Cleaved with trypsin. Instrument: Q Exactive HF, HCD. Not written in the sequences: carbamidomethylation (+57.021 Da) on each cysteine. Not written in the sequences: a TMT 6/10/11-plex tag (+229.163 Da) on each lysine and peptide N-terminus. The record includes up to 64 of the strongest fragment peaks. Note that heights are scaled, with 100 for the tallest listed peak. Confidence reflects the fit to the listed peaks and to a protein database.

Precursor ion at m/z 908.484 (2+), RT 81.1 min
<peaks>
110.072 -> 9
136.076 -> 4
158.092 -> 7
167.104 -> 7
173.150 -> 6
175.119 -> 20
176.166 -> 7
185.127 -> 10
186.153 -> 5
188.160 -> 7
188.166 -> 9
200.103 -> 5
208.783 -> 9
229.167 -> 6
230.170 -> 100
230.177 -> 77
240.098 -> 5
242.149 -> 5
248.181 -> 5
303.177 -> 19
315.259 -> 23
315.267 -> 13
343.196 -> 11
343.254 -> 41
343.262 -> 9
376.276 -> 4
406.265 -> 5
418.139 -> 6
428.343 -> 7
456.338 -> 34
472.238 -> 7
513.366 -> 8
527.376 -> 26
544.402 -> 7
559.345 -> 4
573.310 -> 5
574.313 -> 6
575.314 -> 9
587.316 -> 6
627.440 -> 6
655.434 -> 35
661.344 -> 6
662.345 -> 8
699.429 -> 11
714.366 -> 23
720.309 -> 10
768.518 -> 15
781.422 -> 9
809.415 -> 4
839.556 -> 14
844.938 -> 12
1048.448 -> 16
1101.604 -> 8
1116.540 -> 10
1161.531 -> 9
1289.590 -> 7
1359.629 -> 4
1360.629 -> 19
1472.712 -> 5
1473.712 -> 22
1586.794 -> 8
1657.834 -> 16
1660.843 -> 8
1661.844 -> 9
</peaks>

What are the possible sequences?
LLAQLAQECQEQR
Confidence: 99%

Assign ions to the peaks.
y1 = 175.119 | y2 = 303.177 | y5 = 720.309 | y8 = 1048.448 | y9 = 1161.531 | y10 = 1289.590 | y11 = 1360.629 | y12 = 1473.712 | b1 = 343.254 | b2 = 456.338 | b3 = 527.376 | b4 = 655.434 | b5 = 768.518 | b6 = 839.556 | y1-NH3 = 158.092 | a1 = 315.259 | a2 = 428.343 | a4 = 627.440 | internal QEC = 418.139 | intact tag = 230.170

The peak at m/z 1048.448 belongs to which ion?
m/z 1048.448 is identified as y8, representing the last 8 residues (AQECQEQR), charge 1+.

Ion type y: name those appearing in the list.
y1, y2, y5, y8, y9, y10, y11 and y12.

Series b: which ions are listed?
b1, b2, b3, b4, b5 and b6.

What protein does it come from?
1-phosphatidylinositol 4,5-bisphosphate phosphodiesterase beta-3 (PLCB3, Q01970), residues 1168 to 1180.